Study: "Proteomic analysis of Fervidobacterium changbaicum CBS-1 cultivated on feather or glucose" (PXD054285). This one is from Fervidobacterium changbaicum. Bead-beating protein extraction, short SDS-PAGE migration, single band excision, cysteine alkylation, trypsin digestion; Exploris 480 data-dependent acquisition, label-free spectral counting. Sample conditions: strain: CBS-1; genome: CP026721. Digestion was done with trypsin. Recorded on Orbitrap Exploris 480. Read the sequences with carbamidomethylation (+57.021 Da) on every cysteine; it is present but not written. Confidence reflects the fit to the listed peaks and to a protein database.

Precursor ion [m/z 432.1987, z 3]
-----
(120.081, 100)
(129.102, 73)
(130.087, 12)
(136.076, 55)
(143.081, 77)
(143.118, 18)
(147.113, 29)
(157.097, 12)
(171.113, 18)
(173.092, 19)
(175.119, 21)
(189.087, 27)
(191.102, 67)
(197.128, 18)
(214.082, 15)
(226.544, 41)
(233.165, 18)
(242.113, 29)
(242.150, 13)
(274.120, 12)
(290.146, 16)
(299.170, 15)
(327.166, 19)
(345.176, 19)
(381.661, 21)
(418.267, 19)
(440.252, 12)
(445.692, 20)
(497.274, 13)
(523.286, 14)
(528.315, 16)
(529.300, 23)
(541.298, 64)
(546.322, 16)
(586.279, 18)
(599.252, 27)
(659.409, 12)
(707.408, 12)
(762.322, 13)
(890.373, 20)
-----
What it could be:
* GSFIGAYGHDDR, 85%
Modified residues: none | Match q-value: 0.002 | Source protein: M18 family aminopeptidase (CBS1_02125, A0ABX5QQN0) | Measured neutral mass: 1293.574 Da
Fragment matches: 175.119 [y(1)], 290.146 [y(2)], 599.252 [y(5)], 762.322 [y(6)], 381.661 [y(6)(2+)], 890.373 [y(8)], 445.692 [y(8)(2+)], 274.120 [b(3)-H2O], 242.150 [internal-IGA], 120.081 [imm(F)], 136.076 [imm(Y)]